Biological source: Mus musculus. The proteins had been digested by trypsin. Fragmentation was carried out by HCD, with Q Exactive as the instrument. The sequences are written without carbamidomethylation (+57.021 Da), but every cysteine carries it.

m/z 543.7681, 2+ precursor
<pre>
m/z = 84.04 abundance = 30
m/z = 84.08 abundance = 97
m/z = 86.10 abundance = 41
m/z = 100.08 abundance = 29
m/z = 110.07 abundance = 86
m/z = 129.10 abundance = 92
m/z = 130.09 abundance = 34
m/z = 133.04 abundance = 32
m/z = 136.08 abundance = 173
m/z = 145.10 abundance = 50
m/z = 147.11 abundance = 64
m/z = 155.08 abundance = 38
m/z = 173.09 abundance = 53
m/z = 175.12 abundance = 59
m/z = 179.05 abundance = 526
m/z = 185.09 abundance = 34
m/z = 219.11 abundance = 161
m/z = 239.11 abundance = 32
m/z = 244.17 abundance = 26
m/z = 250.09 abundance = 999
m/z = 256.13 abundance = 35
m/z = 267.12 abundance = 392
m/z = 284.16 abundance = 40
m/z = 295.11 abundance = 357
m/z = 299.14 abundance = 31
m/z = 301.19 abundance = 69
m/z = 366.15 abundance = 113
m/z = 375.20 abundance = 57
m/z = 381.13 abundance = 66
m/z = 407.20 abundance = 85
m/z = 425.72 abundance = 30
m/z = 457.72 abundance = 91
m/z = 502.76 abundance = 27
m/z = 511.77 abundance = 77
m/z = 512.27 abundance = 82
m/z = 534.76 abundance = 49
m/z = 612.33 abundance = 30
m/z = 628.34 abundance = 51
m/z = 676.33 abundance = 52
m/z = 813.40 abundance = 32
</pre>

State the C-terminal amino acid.
It is lysine (K).

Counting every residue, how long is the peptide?
10 amino acid residues.

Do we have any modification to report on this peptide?
Yes, specifically oxidation on M7.

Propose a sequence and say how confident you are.
ATTHEVM[Oxidation]GPK - 0.99

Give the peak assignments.
84.04  imm(E-H2O)
84.08  imm(K-NH3)
110.07  imm(H)
129.10  y1-H2O
130.09  y1-NH3
145.10  a2
147.11  y1
155.08  b2-H2O
173.09  b2
244.17  y2
256.13  b3-H2O
284.16  y3-NH3
301.19  y3
375.20  y7-CH4SO 2+
407.20  y7 2+
425.72  y8-CH4SO 2+
457.72  y8 2+
511.77  precursor-CH4SO 2+
512.27  precursor-CH4SO 2+ iso1
534.76  precursor-H2O 2+
612.33  y6-CH4SO
676.33  y6
813.40  y7

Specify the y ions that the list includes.
y1, y2, y3, y6, y7 and y8.

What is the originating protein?
Clathrin coat assembly protein AP180 (Snap91, Q61548), residues 29 to 38.

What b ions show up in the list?
b2.

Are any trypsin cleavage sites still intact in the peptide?
It has none.